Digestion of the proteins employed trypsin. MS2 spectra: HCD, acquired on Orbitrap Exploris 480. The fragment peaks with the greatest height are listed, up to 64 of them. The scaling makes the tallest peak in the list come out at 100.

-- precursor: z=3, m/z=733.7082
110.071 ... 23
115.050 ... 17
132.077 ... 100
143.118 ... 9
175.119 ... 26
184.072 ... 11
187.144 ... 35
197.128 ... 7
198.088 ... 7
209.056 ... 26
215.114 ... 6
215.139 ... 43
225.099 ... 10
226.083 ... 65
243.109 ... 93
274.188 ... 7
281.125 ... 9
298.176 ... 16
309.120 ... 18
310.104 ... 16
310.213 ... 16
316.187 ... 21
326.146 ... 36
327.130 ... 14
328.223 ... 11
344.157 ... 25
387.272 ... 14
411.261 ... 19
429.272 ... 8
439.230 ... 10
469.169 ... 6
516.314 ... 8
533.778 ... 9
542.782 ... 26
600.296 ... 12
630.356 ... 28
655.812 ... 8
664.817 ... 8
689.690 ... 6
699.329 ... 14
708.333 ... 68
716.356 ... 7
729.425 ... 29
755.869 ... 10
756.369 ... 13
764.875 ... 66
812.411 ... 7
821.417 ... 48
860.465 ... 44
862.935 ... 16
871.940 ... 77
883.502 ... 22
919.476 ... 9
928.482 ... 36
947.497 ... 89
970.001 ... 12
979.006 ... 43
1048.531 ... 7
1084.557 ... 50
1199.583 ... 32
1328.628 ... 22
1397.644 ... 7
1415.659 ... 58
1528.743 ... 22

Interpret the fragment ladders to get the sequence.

The precursor at m/z 733.7082, charge 3+, has a neutral mass of 2198.103 Da.

y ladder, starting at 19.018 for water plus a proton, read from the C-terminus:
y1 175.119: +156.101 = R
y2 274.188: +99.069 = V
y3 387.272: +113.084 = L/I
y4 516.314: +129.042 = E
y5 630.356: +114.042 = N
y6 729.425: +99.069 = V
y7 860.465: +131.040 = M
y8 947.497: +87.032 = S
y9 1084.557: +137.060 = H
y10 1199.583: +115.026 = D
y11 1328.628: +129.045 = E
y12 1415.659: +87.031 = S
y13 1528.743: +113.084 = L/I
Subtracting the last y ion from MH+: 670.37 = a gap (residues unknown)

The b series is read from the N-terminus and starts from a proton (1.007):
b2 243.109: +242.102 = a gap that fits N + Q (order open)
b3 344.157: +101.048 = T

Across the two ladders, b 344.157 to the complement of y 1528.743: 327.22 = a gap (residues unknown)

So far the sequence reads [242.102]T[327.22]LSEDHSMVNELVR, with masses in place of the unread parts. Any L could be I.

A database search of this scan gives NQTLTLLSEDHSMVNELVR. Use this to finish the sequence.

NQ weighs 242.102, for the gap of 242.102.
LTL weighs 327.216, for the gap of 327.22.
Its calculated mass is 2198.100 Da, and the precursor gives 2198.103.

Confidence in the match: 99%
Assignments: 110.071 (H immonium); 175.119 (y1); 187.144 (TL-CO internal); 197.128 (TL-H2O internal); 215.114 (a2); 215.139 (TL internal); 225.099 (b2-H2O); 226.083 (b2-NH3); 243.109 (b2); 274.188 (y2); 298.176 (TLT-H2O internal); 310.213 (LTL-H2O internal); 316.187 (TLT internal); 326.146 (b3-H2O); 327.130 (b3-NH3); 328.223 (LTL internal); 344.157 (b3); 387.272 (y3); 429.272 (TLTL internal); 439.230 (b4-H2O); 469.169 (SEDH internal); 516.314 (y4); 533.778 (y9-H2O^2); 542.782 (y9^2); 600.296 (y10^2); 630.356 (y5); 655.812 (y11-H2O^2); 664.817 (y11^2); 699.329 (y12-H2O^2); 708.333 (y12^2); 729.425 (y6); 755.869 (y13-H2O^2); 756.369 (y13-H2O^2 13C); 764.875 (y13^2); 812.411 (y14-H2O^2); 821.417 (y14^2); 860.465 (y7); 862.935 (y15-H2O^2); 871.940 (y15^2); 919.476 (y16-H2O^2); 928.482 (y16^2); 947.497 (y8); 970.001 (y17-H2O^2); 979.006 (y17^2); 1084.557 (y9); 1199.583 (y10); 1328.628 (y11); 1397.644 (y12-H2O); 1415.659 (y12); 1528.743 (y13)